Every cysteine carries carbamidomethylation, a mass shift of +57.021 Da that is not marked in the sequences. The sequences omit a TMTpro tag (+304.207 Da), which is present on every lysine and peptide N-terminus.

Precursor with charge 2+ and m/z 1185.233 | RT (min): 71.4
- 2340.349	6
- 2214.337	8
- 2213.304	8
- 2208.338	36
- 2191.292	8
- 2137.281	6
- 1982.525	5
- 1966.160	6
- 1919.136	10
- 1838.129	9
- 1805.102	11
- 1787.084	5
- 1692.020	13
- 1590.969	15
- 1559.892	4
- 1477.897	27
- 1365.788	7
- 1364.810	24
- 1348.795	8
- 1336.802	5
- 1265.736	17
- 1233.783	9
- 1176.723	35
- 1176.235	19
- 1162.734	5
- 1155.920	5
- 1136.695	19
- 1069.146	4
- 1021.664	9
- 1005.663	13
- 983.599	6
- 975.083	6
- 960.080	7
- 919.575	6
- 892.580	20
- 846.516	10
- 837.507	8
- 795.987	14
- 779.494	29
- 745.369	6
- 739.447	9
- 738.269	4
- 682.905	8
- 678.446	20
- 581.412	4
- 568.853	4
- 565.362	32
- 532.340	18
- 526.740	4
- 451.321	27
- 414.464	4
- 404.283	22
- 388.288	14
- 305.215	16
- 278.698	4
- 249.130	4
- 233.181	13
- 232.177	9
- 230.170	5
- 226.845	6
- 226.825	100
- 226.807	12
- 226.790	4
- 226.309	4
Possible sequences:
* VQGKDEVILTLNK, near certain
Mods: only the fixed ones | Share of listed intensity explained: 62% | Bonds covered: 11 of 12 | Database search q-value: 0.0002 | Observed mass: 2368.451 Da
Peak identities:
  305.215 intact tag
  404.283 b1
  451.321 y1
  532.340 b2
  565.362 y2
  678.446 y3
  682.905 b7++
  739.447 b8++
  779.494 y4
  795.987 b9++
  837.507 b10-H2O++
  846.516 b10++
  892.580 y5
  919.575 y11++
  960.080 b12++
  975.083 y12-NH3++
  983.599 y12++
  1005.663 y6
  1021.664 b4
  1136.695 b5
  1176.235 parent-H2O++
  1176.723 parent-NH3++
  1233.783 y8
  1265.736 b6
  1336.802 a7
  1348.795 y9
  1364.810 b7
  1477.897 b8
  1590.969 b9
  1692.020 b10
  1787.084 b11-H2O
  1805.102 b11
  1838.129 y11
  1919.136 b12

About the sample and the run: The proteins had been digested by trypsin. Mass spectrometer used: Orbitrap Fusion Lumos.